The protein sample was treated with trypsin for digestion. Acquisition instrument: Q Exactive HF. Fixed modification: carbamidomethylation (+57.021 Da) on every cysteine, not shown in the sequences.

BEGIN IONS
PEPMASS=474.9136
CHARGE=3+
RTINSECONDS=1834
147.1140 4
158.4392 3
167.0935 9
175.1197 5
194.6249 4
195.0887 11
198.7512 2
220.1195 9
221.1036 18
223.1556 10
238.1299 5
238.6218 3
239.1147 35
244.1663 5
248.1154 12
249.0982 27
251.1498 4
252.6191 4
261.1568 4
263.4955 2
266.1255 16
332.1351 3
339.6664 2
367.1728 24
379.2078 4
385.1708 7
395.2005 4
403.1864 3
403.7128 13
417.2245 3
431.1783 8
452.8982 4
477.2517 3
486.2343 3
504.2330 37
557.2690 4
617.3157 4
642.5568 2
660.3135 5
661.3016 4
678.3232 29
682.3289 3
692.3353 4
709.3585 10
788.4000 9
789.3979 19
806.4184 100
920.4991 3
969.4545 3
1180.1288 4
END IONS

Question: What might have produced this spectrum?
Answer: THQHIPYRENK
Est. probability: 99%

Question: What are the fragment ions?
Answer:
- y1, 147.11
- b2-18, 221.10
- int HI-28, 223.16
- int HQ-28, 238.13
- b2, 239.11
- int HI, 251.15
- b4^2, 252.62
- y2, 261.16
- int HQ, 266.13
- b3, 367.17
- int QHI, 379.21
- y6-17^2, 395.20
- int HQH, 403.19
- y6^2, 403.71
- int PYR, 417.22
- b4, 504.23
- b5, 617.32
- int PYREN, 660.31
- y5-17, 692.34
- y5, 709.36
- y6-18, 788.40
- y6-17, 789.40
- y6, 806.42

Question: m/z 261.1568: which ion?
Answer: m/z 261.1568 corresponds to y2, i.e. the last 2 residues (NK), charge 1+.

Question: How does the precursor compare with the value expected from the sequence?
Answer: The error is +1.8 ppm, given a calculated m/z of 474.9127.

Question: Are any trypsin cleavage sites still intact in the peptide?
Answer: The missed-cleavage count is 1, with no cut after R8.

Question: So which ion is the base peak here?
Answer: The peak at m/z 806.4184 belongs to y6, i.e. the last 6 residues (PYRENK), charge 1+.